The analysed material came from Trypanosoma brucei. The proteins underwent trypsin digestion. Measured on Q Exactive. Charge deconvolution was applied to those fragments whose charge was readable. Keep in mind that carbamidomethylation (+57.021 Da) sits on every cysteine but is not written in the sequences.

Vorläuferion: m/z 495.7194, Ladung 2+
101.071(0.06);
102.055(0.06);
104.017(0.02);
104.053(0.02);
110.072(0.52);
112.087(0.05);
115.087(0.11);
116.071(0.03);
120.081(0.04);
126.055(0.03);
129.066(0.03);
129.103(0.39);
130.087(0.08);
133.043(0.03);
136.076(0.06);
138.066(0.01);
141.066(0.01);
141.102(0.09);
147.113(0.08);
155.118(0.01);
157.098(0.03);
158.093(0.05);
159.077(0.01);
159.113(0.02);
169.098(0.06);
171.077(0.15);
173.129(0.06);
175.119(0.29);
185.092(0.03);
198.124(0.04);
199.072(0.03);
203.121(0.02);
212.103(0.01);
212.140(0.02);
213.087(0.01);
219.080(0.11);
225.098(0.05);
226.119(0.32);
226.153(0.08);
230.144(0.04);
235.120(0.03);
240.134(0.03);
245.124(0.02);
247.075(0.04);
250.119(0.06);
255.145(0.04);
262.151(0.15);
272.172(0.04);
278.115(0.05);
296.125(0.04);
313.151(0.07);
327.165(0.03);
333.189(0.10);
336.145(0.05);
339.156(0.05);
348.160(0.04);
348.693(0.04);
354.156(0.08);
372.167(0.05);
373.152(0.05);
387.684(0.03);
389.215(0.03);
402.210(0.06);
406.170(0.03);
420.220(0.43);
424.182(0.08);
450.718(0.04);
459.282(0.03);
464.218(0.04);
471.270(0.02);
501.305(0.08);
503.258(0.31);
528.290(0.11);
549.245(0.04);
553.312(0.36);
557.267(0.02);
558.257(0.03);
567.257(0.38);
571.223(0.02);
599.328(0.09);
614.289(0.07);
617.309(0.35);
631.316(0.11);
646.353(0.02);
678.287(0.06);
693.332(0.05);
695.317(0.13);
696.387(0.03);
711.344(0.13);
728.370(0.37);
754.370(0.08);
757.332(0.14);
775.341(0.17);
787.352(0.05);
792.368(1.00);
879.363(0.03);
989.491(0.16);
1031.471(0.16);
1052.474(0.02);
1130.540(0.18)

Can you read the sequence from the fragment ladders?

Precursor at m/z 495.7194 and 2+, hence neutral mass 989.424 Da.

y series, read from the C-terminus, beginning at water plus a proton (19.018):
y1 175.119: +156.101 = R
y2 262.151: +87.032 = S
y3 333.189: +71.038 = A
y4 420.220: +87.031 = S
y5 567.257: +147.037 = M(+15.99)
y6 695.317: +128.060 = Q
y7 792.368: +97.051 = P
From the end of the y ladder to the whole peptide (MH+): 198.06 = a stretch of undetermined residues

From a start of one proton (1.007), the b ions read from the N-terminal end:
b? 199.072: +198.065 = a stretch of undetermined residues
b? 296.125: +97.053 = P
b? 424.182: +128.057 = Q
b? 571.223: +147.041 = M(+15.99)

Partial sequence: [198.065]PQM[+15.9949]SASR.

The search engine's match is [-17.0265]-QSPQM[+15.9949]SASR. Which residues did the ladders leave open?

- [-17.0265]-QS: calculated 198.064, observed 198.065
Total: 989.424 Da calculated, 989.424 Da from the precursor.

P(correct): 99%
Marked peaks:
- y(1), 175.119
- y(2), 262.151
- y(3), 333.189
- y(4), 420.220
- y(5), 567.257
- y(6), 695.317
- y(6)(2+), 348.160
- y(7), 792.368
- b(2), 199.072
- b(3), 296.125
- b(4), 424.182
- b(5), 571.223
- y(1)-NH3, 158.093
- y(2)-NH3, 245.124
- y(4)-H2O, 402.210
- y(5)-CH4SO, 503.258
- y(5)-H2O, 549.245
- y(6)-CH4SO, 631.316
- y(6)-NH3, 678.287
- y(6)-H2O(2+), 339.156
- y(7)-CH4SO, 728.370
- y(7)-NH3, 775.341
- y(7)-H2O(2+), 387.684
- b(3)-H2O, 278.115
- b(4)-H2O, 406.170
- a(2), 171.077
- int(SPQ), 313.151
- int(PQM[+15.9949]), 373.152
- imm(Q), 101.071
- imm(M), 104.053
- imm(R-NH3), 112.087